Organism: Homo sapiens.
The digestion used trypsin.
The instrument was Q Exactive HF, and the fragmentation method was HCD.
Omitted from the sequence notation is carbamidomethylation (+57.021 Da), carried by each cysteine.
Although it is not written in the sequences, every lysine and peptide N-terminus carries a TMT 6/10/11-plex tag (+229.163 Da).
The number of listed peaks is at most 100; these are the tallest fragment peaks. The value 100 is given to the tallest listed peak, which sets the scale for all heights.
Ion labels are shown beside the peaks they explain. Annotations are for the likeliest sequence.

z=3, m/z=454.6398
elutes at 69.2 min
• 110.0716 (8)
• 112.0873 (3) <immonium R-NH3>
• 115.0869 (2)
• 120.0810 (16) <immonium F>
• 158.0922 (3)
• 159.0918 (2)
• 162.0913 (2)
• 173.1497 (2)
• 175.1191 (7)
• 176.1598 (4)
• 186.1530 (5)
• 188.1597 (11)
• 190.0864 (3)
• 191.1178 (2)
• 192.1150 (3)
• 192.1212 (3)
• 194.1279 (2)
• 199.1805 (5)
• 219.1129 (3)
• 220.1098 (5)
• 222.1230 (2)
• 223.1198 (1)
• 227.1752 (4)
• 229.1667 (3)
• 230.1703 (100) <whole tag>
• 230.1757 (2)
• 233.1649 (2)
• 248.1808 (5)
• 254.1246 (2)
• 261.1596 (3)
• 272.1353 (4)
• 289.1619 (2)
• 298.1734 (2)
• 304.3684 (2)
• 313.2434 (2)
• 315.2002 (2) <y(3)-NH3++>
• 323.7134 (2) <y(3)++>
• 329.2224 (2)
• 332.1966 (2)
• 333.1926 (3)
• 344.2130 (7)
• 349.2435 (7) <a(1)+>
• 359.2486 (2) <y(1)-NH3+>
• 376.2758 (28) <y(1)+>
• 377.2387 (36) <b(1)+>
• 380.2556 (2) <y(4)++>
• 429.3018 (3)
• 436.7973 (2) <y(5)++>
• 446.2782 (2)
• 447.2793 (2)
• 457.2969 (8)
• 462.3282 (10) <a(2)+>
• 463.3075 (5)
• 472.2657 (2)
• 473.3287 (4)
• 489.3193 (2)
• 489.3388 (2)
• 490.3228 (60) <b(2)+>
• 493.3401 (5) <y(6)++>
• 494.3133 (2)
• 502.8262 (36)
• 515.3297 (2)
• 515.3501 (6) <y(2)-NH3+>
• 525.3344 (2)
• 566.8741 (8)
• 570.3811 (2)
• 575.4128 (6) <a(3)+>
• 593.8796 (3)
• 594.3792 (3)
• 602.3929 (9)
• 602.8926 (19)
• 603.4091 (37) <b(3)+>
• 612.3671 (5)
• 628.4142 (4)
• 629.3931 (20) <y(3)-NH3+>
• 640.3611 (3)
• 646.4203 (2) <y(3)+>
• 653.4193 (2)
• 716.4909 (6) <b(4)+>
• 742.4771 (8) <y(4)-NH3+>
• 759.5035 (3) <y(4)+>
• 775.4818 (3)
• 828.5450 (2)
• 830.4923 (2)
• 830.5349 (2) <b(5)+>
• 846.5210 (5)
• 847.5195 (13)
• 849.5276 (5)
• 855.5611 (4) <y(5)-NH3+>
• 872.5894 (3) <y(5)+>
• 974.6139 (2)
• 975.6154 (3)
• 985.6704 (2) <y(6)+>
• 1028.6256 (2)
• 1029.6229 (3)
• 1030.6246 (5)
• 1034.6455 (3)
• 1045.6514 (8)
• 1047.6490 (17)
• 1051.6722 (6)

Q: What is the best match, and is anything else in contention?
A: FLLINRK
Confidence in the match: 99%
Alternative assignments: nothing close